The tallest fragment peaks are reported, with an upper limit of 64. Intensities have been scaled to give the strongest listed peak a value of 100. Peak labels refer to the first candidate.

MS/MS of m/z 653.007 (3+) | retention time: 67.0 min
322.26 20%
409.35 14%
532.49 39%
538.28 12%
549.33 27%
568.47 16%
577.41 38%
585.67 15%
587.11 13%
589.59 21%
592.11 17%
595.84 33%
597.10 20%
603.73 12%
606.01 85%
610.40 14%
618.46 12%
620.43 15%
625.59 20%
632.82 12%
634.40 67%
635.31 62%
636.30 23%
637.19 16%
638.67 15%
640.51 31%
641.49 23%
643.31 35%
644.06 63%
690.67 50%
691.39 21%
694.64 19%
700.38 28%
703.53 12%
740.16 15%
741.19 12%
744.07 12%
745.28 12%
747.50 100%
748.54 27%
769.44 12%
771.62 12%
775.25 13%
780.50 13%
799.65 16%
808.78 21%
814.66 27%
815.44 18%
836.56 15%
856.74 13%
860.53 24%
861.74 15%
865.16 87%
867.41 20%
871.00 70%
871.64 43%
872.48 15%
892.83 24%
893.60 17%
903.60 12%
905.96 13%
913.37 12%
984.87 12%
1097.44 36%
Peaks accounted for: 549.33: b10²⁺, 577.41: y5, 606.01: b11²⁺, 634.40: b12²⁺, 690.67: b13²⁺ or y6, 747.50: y7, 748.54: y7+i, 799.65: y15²⁺, 860.53: y8, 865.16: y16²⁺, 905.96: b17²⁺, 913.37: b8, 1097.44: b10
Sequence: VEMEDAHTAILGLPYGLK
How sure: almost certain
Explained intensity: 35%; Measured neutral mass: 1955.999 Da; Residues whose order the peaks leave open: V1-E2, E4-T8, A9-I10, P14-L17

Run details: The sample material stems from Magallana gigas. Experimental condition: material: gill mitochondria. The sample was digested using trypsin. Fragment ions were generated by CID. Fragments were measured at unit resolution, so match them within 0.5 m/z.